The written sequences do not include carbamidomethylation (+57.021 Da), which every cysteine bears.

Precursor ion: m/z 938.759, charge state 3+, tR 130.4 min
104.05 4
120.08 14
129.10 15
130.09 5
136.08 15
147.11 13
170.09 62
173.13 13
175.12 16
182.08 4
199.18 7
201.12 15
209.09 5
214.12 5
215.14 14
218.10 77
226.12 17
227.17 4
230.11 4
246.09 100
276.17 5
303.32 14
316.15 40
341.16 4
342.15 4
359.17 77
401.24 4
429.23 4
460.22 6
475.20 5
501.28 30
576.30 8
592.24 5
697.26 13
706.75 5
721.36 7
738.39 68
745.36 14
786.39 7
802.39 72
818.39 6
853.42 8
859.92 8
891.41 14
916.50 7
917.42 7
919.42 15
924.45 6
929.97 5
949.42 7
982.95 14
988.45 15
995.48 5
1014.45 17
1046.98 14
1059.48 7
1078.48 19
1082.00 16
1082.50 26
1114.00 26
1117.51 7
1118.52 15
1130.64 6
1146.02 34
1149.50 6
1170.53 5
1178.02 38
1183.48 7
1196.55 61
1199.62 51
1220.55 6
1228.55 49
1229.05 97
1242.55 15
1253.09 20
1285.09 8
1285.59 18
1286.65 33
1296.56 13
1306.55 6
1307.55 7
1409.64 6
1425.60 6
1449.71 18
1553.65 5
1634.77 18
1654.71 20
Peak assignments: immonium M (104.05), y1 (175.12), int. IL-28 (199.18), int. IT (215.14), a2 (218.10), int. PQ (226.12), int. IL (227.17), int. QT (230.11), b2 (246.09), y2 (276.17), y5-17^2 (316.15), b3-18 (341.16), b3-17 (342.15), b3 (359.17), b4 (460.22), y4 (501.28), y7-64 (738.39), y6 (745.36), y7 (802.39), y8-64 (853.42), y8 (917.42), y9-64 (924.45), y9 (988.45), y10-64 (995.48), y19^2 (1014.45), y10 (1059.48), y20^2 (1078.48), y21-64^2 (1082.00), y21-64^2 iso1 (1082.50), y21^2 (1114.00), y22-64^2 (1117.51), y23-64^2 (1146.02), y22^2 (1149.50), y23^2 (1178.02), b12 (1183.48), y24-64^2 (1196.55), y24^2 (1228.55), y24^2 iso1 (1229.05), y12-64 (1242.55), y25-64^2 (1253.09), y25^2 (1285.09), y25^2 iso1 (1285.59), b13 (1296.56), y12 (1306.55), y12 iso1 (1307.55), b14 (1409.64)
Proposed sequence: NMITGAAQMDGAILVCSAADGPM[+15.9949]PQTR plus a sodium ion in place of a proton (+21.982 Da), site not determined, 85%
Precursor neutral mass: 2813.255 Da

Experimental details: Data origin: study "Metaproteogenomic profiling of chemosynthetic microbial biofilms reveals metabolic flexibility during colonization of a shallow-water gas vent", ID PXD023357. Recorded for this sample: organism: microbial mat metagenome (Epsilon- and Gammaproteobacteria); material: filamentous microbial biofilm; setting: shallow-water marine gas vent, about 3 m depth; extract: total protein, Laemmli buffer and urea, in-gel trypsin digest; method: label-free nanoLC-MS/MS, C18, Q Exactive HF, data-dependent acquisition. The protein sample was treated with trypsin for digestion.